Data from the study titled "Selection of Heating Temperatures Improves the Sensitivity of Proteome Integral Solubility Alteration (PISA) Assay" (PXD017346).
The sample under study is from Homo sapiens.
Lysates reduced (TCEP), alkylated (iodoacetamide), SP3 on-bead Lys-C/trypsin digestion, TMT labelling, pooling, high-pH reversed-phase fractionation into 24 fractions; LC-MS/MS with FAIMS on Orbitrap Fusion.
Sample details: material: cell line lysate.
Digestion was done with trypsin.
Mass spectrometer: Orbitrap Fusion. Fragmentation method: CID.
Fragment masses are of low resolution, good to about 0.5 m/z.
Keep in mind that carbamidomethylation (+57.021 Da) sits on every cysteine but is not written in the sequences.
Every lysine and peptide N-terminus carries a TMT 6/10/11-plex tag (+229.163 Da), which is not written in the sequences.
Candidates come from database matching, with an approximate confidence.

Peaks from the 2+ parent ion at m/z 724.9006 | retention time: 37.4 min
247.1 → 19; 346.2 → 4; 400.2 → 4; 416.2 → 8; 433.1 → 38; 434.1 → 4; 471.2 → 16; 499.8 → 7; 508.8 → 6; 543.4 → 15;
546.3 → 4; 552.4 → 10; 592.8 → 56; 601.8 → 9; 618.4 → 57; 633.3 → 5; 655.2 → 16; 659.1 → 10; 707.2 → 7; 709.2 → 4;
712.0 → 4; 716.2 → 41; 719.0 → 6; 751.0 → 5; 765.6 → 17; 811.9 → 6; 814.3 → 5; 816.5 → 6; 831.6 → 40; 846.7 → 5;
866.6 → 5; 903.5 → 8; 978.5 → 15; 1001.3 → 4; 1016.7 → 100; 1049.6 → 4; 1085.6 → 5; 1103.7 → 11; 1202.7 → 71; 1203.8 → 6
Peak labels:
y2 247.1
y3 346.2
y4 433.1
y5 546.3
y6 633.3
y8 831.6
y9 978.5
y10 1049.6
b2 400.2
b3 471.2
b4 618.4
b6 816.5
b7 903.5
b8 1016.7
b9 1103.7
b10 1202.7
y4-NH3 416.2
y8-NH3 814.3
b9-H2O 1085.6
prec-H2O^2+ 716.2
y4 iso1 434.1
b10 iso1 1203.8
Ranked matches:
* GIAFPTSISVNN | 99%
Modified residues: only the fixed ones; Elemental formula: C62[13C]4H106N15[15N]O20; Calculated mass: 1447.7874 Da; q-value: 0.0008; From protein: Proliferation-associated protein 2G4 (PA2G4, Q9UQ80); Protein's organism: Homo sapiens